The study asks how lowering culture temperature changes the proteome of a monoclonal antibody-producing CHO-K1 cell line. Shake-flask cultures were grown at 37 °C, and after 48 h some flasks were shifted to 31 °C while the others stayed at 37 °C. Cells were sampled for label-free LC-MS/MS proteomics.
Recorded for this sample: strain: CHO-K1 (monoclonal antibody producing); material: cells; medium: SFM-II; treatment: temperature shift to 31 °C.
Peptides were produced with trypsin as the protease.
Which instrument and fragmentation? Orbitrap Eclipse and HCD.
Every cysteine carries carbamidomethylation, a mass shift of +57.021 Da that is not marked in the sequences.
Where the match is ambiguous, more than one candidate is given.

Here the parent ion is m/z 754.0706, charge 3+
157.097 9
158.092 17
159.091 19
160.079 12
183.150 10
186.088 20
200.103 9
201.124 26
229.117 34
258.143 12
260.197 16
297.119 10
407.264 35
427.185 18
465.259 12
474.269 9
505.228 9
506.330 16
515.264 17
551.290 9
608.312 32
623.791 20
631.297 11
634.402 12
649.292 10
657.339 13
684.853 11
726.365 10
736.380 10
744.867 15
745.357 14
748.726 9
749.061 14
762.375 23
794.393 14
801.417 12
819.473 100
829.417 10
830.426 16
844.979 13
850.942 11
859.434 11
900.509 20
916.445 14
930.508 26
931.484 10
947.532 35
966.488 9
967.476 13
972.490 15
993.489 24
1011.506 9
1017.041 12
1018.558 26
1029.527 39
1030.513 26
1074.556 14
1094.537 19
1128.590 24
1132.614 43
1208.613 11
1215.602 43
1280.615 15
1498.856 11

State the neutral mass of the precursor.
It is 2259.190 Da, since (m/z − 1.00728) × 3 gives that value.

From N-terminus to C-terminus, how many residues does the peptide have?
A total of 20 residues.

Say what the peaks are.
GV internal: 157.097
NA-28 internal: 158.092
NA internal: 186.088
AQ internal: 200.103
a2: 201.124
b2: 229.117
EK internal: 258.143
y2: 260.197
y3: 407.264
y8^2: 474.269
b4: 505.228
y4: 506.330
b9^2: 515.264
y5: 634.402
b12^2: 657.339
b6: 762.375
y7: 819.473
b7: 859.434
y8-17: 930.508
y8: 947.532
b8: 972.490
b9-18: 1011.506
y9: 1018.558
b9: 1029.527
b10: 1128.590
y10: 1132.614
y14: 1498.856

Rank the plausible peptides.
IDFEKEPLGVNAQGQQVFLK
Confidence in the match: 99%

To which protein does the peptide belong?
Cytoplasmic aconitate hydratase (H671_2g6033, A0A061IHU7), residues 595 to 614; the same sequence is also encoded elsewhere (other genes: 2).

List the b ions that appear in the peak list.
b2, b4, b6, b7, b8, b9, b10 and b12.

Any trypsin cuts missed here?
The enzyme failed to cut after K5, giving a count of 1.